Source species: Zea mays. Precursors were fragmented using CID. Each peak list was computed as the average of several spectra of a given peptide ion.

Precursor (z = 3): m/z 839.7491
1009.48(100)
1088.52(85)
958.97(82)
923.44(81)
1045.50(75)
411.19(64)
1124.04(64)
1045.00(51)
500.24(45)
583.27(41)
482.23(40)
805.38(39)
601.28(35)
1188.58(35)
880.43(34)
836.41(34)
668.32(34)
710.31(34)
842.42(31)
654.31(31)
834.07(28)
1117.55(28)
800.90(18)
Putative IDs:
- AAGAASATASSAAAAQAANVVHQTYEK (confidence 90%)
Modified residues: none
Molecular formula: C105H169N33O39
Bond coverage: 12 of 26
Order not shown by the fragments: A1-A4, A13-A17, N19-V21, Q23-K27
Fragment ions: b6-H2O 411.19; b7-H2O 482.23; b7 500.24; b8-H2O 583.27; b8 601.28; b9-H2O 654.31; y5 668.32; y15^2 800.90; y6 805.38; prec-NH3^3 834.07; y16^2 836.41; y18^2 923.44; y19^2 958.97; y20^2 1009.48; y21^2 1045.00; y21^2 isotope 1045.50; y22^2 1088.52; y9 1117.55; y23^2 1124.04; y10 1188.58